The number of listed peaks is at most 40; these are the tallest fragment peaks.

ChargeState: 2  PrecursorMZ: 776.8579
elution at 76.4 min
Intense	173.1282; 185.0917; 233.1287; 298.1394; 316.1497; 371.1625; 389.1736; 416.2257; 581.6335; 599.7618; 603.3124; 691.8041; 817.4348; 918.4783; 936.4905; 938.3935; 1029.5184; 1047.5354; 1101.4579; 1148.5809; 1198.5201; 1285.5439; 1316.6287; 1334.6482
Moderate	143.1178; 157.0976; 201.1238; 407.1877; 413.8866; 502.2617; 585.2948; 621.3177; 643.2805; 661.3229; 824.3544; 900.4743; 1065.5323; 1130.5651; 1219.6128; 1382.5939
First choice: GLPSPYNM[+31.9898]SSAPGSR (probable)
Chemical formula: C64H101N19O24S; Explained intensity: 50%; Bond coverage: 8 of 14; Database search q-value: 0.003; From protein: Desmoplakin (DSP, P15924); Residues: 2812-2826; Precursor neutral mass: 1551.701 Da; Order not fixed by the main ion series: G1-L2, S9-A11, P12-R15
Assigned peaks: [(143.1178, "a2"), (157.0976, "int PS-CO"), (185.0917, "int PS"), (416.2257, "y4"), (599.7618, "y11++"), (643.2805, "y12++"), (661.3229, "y7"), (691.8041, "y13++"), (824.3544, "y8"), (938.3935, "y9"), (1101.4579, "y10"), (1198.5201, "y11"), (1285.5439, "y12"), (1382.5939, "y13")]

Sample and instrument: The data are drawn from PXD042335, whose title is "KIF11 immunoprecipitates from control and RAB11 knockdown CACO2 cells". The biological source of the sample is Homo sapiens. Sample conditions: strain: Caco2; material: cell lysate immunoprecipitate; genotype: RAB11 knockdown; treatment: anti-KIF11 immunoprecipitation. Proteins were proteolysed with trypsin. Instrument: Q Exactive HF (fragmentation by HCD).